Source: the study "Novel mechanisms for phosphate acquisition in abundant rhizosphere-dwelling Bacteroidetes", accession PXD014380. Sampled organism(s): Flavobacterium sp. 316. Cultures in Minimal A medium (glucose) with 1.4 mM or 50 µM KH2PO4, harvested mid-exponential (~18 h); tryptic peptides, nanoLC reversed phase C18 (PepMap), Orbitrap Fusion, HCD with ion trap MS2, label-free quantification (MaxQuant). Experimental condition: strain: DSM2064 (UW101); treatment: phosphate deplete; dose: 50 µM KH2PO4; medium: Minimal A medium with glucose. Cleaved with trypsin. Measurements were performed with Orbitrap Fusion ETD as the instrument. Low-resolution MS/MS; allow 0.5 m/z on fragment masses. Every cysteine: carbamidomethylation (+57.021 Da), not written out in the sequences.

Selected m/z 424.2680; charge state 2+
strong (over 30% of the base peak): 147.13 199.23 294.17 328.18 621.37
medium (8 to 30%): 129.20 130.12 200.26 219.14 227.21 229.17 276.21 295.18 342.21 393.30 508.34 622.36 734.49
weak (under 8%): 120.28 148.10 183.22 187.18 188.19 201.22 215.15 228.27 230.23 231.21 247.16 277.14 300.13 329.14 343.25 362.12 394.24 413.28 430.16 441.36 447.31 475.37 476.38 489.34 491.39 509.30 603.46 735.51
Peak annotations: 147.13 y1; 294.17 y2; 393.30 y3; 508.34 y4; 621.37 y5; 734.49 y6; 227.21 b2; 129.20 y1-H2O; 276.21 y2-H2O; 199.23 a2; 394.24 y3 M+1; 509.30 y4 M+1; 622.36 y5 M+1; 735.51 y6 M+1
Assignment: IILDVFK - 0.85; else IIIDVFK - 0.10
The sequence fits with Ile and with Leu.
Formula: C42H70N8O10; Precursor error: -0.1 ppm; Intensity explained: 65%; Bonds covered: 6 of 6; Precursor neutral mass: 846.521 Da; Stretches of unproven order: none